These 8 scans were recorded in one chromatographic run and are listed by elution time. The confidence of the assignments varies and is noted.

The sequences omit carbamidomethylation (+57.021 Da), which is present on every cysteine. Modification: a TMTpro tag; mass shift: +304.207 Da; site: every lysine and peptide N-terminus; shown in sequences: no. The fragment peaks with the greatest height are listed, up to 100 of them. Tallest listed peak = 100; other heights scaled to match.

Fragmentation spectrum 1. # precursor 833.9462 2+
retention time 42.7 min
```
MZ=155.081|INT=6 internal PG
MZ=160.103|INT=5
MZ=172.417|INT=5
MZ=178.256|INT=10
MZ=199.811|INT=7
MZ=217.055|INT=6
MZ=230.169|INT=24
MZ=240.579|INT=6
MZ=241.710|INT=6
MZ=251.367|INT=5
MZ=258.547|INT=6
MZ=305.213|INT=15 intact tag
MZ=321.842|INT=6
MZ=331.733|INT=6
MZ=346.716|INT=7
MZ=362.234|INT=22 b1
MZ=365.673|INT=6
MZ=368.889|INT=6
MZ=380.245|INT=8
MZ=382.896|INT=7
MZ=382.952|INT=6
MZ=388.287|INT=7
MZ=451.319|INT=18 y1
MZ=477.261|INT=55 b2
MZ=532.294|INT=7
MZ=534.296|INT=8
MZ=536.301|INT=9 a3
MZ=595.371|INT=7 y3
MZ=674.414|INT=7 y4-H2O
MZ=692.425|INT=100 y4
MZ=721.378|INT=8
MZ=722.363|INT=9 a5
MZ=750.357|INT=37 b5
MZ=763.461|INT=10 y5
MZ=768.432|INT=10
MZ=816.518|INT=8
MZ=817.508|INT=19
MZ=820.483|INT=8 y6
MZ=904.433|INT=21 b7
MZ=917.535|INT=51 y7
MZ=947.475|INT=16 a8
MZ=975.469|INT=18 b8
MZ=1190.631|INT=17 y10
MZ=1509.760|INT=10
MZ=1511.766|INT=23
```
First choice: GN(deam)SGEPGAPGSK
Match confidence: confident
Not ruled out: -
PTMs: deamidation on N2; Calculated monoisotopic mass: 1665.8819 Da

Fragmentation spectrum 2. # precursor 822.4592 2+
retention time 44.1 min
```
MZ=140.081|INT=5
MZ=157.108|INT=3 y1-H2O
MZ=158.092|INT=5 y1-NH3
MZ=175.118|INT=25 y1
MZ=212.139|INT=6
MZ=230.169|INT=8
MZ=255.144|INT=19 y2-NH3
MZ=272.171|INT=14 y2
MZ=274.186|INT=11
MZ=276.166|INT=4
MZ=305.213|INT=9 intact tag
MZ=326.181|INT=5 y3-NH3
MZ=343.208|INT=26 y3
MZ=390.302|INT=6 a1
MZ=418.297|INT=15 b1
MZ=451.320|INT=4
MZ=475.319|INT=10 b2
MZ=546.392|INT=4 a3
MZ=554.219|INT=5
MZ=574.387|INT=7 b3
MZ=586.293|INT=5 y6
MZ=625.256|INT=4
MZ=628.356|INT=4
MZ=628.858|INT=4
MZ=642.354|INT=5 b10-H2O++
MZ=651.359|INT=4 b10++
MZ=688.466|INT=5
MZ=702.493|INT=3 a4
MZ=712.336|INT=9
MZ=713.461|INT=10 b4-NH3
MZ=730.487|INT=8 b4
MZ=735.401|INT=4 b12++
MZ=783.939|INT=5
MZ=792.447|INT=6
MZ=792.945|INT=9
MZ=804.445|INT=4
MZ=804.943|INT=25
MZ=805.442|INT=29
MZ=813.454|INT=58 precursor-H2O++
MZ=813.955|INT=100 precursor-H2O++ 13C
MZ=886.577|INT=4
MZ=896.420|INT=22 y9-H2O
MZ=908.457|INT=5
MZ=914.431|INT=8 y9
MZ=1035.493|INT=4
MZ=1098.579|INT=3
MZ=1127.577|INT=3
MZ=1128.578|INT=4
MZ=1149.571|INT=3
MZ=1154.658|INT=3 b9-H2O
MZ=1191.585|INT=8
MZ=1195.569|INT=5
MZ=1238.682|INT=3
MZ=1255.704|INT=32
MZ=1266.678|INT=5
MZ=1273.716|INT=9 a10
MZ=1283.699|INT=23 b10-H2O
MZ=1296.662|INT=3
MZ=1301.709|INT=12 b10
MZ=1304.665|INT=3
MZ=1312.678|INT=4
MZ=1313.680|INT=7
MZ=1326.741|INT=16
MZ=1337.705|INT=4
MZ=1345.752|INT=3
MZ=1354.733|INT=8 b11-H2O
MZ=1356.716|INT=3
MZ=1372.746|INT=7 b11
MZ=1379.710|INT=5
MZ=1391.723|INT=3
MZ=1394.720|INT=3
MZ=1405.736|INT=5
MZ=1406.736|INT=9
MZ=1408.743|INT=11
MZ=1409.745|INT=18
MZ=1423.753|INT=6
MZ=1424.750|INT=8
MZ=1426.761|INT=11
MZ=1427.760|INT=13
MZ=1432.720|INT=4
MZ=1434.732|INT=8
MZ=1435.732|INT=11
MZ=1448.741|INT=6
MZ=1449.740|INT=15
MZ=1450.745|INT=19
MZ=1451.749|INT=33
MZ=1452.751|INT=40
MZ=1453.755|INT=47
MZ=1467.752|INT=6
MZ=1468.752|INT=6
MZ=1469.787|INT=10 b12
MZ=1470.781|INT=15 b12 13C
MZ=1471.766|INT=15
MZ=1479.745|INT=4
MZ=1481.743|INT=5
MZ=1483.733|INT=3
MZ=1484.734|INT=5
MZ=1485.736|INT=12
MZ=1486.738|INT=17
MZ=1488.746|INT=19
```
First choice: LGVRP(ox)SQGGEAPR
Match confidence: leaning
Not ruled out: -

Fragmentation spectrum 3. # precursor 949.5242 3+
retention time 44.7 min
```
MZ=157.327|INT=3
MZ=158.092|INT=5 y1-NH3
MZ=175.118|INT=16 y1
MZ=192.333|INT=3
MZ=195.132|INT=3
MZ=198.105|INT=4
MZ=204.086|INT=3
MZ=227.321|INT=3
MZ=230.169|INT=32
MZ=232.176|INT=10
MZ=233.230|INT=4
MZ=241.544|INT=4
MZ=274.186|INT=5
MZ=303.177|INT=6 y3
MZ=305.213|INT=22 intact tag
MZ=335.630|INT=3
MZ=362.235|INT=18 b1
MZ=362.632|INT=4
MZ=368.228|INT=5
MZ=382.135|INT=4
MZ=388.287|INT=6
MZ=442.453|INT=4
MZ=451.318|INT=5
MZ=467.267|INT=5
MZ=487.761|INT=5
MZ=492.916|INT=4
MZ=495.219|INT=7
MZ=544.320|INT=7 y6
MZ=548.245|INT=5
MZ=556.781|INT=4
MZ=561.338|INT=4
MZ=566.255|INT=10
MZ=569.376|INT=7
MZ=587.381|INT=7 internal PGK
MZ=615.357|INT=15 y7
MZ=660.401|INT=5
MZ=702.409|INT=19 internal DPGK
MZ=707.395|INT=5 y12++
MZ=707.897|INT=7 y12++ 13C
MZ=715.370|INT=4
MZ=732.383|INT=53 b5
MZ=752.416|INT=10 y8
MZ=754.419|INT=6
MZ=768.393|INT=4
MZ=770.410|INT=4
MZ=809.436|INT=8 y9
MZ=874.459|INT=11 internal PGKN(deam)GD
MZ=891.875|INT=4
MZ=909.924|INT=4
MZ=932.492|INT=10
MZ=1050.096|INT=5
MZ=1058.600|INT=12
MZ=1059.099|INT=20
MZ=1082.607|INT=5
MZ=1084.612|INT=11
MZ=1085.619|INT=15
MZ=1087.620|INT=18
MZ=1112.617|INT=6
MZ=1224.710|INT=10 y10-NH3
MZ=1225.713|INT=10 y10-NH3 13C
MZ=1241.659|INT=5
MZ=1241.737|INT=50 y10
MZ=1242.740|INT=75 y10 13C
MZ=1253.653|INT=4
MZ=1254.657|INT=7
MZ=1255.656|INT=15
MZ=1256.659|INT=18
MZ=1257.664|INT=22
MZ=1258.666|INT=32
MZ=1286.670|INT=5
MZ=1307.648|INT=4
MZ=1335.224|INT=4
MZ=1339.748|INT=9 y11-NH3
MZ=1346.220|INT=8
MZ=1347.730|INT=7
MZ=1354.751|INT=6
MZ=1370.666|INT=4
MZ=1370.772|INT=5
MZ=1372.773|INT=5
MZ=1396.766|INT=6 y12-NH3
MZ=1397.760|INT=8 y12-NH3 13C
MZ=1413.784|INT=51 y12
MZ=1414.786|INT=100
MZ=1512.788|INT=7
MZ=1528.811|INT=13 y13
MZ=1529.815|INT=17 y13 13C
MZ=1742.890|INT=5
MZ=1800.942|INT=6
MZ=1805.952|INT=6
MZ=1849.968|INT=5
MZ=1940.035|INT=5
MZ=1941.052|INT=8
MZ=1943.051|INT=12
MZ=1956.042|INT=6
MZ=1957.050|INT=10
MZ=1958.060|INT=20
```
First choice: GPTGDPGKN(deam)GDKGHAGLAGAR
Match confidence: fairly confident
Not ruled out: -
PTMs: deamidation on N9; Calculated monoisotopic mass: 2845.5616 Da

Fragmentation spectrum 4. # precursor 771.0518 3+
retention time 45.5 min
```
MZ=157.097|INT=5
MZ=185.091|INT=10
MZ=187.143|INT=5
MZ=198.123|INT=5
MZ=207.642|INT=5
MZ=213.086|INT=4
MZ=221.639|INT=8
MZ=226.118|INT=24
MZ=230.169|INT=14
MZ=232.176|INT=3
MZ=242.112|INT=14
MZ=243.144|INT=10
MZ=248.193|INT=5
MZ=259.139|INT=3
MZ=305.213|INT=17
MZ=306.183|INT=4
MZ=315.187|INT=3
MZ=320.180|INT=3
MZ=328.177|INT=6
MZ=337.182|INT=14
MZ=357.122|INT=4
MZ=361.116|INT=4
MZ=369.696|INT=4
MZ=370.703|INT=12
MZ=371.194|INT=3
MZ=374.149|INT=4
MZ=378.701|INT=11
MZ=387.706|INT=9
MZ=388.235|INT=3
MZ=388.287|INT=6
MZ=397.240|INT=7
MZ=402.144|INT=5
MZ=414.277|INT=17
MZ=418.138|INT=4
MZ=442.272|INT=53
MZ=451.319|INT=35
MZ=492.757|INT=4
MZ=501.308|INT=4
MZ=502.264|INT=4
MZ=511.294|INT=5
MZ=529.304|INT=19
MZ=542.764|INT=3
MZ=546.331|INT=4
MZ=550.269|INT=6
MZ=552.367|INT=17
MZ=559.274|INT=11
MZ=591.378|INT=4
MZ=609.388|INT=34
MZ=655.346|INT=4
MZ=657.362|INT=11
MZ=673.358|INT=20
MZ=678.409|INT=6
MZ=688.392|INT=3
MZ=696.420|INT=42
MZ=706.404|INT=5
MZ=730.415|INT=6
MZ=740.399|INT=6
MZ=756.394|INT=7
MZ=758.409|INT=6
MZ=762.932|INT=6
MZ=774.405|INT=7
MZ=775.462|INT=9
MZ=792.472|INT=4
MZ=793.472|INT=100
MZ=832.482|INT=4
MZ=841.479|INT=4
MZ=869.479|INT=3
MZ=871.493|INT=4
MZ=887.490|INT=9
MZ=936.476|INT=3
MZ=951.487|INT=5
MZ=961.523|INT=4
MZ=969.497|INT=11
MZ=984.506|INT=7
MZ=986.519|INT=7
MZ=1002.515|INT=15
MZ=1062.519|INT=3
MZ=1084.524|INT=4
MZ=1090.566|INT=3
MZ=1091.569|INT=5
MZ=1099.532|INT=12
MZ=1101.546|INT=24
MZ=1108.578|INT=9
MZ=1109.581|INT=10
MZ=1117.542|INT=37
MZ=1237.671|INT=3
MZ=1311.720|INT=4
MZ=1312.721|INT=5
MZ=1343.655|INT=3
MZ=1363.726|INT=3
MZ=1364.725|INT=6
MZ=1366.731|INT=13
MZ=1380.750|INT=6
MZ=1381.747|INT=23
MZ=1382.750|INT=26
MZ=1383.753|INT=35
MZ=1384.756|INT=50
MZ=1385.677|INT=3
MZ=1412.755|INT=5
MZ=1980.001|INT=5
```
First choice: no confident match

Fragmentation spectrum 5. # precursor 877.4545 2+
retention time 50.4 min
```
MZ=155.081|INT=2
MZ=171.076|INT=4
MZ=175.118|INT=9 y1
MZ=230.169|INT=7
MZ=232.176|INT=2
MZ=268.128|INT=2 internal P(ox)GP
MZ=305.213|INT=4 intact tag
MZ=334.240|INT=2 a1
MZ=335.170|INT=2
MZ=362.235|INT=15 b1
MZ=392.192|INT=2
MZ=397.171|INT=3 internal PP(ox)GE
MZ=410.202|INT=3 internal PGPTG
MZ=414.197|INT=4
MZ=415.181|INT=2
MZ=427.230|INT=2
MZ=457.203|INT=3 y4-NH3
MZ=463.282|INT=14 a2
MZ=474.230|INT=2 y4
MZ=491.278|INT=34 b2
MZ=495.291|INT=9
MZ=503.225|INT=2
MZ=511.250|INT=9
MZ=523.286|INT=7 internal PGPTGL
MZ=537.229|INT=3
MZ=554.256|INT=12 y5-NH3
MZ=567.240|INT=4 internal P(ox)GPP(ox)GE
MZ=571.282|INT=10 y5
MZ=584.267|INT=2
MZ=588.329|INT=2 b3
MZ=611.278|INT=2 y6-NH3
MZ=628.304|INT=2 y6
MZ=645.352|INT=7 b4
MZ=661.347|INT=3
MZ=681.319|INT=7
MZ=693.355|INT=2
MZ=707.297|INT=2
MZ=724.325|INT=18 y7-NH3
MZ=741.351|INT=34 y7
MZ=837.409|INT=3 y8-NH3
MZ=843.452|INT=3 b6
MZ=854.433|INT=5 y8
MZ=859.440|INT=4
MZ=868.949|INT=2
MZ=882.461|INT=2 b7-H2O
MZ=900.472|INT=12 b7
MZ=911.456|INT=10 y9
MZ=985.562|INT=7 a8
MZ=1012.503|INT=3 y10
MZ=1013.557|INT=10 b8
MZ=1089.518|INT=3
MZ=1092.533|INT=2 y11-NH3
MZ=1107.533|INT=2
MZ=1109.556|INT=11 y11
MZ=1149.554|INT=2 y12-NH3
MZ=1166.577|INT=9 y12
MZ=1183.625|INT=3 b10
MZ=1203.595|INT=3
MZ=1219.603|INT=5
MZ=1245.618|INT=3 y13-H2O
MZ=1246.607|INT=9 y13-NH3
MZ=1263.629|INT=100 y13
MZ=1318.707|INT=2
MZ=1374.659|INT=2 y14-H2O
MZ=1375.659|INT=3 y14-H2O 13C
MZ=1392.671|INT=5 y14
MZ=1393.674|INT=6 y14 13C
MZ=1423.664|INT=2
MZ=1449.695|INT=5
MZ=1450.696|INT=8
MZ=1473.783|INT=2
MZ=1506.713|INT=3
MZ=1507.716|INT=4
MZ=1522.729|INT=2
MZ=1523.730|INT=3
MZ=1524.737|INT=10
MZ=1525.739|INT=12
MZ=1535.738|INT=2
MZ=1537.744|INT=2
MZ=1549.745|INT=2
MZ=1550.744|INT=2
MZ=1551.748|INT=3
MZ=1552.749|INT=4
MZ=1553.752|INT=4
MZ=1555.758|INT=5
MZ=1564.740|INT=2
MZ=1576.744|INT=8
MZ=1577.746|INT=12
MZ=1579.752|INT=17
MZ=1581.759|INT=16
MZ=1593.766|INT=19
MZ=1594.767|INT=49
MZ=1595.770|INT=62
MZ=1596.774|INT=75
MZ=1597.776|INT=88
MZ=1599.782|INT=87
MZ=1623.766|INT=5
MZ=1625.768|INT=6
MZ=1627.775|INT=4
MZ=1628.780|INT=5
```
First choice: GEPGPTGLP(ox)GPP(ox)GER
Match confidence: leaning
Not ruled out: -

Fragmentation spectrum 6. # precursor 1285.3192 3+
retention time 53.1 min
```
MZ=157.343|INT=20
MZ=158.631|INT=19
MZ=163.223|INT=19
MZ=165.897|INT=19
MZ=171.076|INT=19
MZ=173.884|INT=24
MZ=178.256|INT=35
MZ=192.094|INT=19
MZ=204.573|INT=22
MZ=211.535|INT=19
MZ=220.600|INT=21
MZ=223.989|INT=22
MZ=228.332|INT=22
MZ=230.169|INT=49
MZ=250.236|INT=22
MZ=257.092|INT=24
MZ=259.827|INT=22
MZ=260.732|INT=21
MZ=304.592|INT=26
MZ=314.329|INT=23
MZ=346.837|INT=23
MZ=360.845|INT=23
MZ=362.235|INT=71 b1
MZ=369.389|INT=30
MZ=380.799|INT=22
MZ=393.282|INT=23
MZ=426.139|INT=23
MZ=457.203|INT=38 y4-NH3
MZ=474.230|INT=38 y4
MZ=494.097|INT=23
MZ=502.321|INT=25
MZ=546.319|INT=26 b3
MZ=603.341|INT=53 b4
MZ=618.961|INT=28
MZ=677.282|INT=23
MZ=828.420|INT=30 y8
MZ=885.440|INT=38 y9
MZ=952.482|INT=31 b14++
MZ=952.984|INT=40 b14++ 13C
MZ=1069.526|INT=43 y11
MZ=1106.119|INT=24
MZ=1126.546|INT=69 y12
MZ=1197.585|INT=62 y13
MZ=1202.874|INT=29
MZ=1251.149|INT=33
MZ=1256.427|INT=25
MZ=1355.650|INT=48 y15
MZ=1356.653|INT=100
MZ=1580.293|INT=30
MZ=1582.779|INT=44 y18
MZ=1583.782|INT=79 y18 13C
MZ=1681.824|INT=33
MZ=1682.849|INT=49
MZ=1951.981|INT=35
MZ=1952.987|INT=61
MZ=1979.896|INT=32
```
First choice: GPSGP(ox)P(ox)GP(ox)DGNKGEP(ox)GVVGAVGTAGPSGPSGLP(ox)GER
Match confidence: doubtful
Not ruled out: -

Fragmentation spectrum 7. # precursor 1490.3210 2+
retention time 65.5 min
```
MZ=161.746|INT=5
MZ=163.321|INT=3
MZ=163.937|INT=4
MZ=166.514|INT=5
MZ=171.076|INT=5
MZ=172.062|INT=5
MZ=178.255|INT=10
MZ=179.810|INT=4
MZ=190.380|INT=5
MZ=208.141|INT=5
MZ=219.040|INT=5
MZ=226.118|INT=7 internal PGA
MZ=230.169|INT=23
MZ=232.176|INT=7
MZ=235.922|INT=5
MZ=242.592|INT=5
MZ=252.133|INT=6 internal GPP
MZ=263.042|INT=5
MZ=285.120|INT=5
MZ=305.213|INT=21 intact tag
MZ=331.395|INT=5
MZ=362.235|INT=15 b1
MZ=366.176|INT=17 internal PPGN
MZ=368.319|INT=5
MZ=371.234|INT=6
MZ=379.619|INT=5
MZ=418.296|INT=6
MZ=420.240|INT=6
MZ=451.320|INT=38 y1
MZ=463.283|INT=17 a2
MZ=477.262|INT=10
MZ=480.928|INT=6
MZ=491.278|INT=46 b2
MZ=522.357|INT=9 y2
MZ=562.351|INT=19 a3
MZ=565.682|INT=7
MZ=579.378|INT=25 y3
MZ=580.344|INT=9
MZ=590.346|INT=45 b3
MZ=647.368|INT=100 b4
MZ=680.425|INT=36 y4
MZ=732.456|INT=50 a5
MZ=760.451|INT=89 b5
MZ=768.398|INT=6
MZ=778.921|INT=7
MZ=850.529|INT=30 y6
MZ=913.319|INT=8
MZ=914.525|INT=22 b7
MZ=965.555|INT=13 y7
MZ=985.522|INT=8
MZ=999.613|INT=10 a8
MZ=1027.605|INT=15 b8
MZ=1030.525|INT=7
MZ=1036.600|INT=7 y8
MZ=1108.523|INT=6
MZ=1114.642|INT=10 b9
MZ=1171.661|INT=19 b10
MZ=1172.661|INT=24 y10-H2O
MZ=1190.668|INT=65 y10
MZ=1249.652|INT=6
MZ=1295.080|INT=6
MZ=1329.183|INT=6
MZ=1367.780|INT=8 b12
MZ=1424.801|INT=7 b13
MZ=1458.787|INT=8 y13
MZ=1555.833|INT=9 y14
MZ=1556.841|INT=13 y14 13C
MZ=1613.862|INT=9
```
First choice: GEVGLPGLSGPVGPPGNPGAN(deam)GLTGAK
Match confidence: confident
Not ruled out: -
PTMs: deamidation on N21; Calculated monoisotopic mass: 2978.6322 Da

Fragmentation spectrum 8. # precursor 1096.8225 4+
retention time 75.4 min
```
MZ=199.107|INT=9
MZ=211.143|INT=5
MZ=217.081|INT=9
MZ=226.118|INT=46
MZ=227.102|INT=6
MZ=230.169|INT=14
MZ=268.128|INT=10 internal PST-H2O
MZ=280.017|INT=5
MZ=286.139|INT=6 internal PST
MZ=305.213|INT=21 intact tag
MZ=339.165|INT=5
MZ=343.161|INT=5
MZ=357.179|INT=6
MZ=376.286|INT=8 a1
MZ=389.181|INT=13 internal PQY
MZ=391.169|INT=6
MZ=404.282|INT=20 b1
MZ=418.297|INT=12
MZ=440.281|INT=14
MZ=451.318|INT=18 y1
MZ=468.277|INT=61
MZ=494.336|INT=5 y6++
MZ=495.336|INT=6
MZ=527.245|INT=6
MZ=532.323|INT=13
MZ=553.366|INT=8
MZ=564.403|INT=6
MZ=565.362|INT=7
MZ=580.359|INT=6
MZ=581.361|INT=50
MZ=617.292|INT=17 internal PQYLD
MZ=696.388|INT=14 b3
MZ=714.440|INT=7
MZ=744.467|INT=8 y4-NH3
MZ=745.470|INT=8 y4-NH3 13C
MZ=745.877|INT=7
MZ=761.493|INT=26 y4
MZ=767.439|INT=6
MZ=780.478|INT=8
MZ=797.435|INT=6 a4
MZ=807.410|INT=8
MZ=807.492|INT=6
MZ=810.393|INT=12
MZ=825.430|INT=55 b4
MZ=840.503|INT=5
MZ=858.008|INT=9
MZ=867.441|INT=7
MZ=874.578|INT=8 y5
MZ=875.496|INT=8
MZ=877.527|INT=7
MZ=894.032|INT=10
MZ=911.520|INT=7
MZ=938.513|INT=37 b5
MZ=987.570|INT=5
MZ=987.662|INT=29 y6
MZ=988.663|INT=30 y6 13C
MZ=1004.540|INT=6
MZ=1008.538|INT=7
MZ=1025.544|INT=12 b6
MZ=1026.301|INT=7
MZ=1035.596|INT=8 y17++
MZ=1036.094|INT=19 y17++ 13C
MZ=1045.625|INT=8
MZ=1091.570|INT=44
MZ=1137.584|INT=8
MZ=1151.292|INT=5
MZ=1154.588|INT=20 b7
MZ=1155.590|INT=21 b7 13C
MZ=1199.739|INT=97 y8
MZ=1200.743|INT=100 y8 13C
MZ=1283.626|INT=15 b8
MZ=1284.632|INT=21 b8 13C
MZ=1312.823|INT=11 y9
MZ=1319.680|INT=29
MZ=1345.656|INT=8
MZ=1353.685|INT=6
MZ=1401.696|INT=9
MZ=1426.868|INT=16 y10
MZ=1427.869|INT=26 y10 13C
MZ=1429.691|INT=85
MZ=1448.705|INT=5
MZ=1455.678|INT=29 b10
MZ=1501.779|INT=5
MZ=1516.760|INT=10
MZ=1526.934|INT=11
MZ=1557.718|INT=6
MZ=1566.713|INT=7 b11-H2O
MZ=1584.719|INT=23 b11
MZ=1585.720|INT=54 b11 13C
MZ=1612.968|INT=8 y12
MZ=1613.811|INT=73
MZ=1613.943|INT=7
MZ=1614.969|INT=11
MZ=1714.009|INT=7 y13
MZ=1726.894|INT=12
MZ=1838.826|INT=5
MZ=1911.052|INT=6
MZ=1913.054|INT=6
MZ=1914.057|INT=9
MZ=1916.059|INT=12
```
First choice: VEYELSEEGDEPQYLDLPSTATSVNIPDLLPGRK picked at isotope +1
Match confidence: fairly confident
Not ruled out: -
PTMs: only the fixed ones; Calculated monoisotopic mass: 4382.2666 Da

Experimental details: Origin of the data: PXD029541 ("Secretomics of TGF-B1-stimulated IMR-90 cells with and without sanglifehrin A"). The sample derives from Homo sapiens. Sample details: strain: IMR-90; material: lung fibroblast culture supernatant (secretome); method: TMT multiplexed, Orbitrap Fusion Lumos; extract: tryptic peptides. Digestion of the proteins employed trypsin.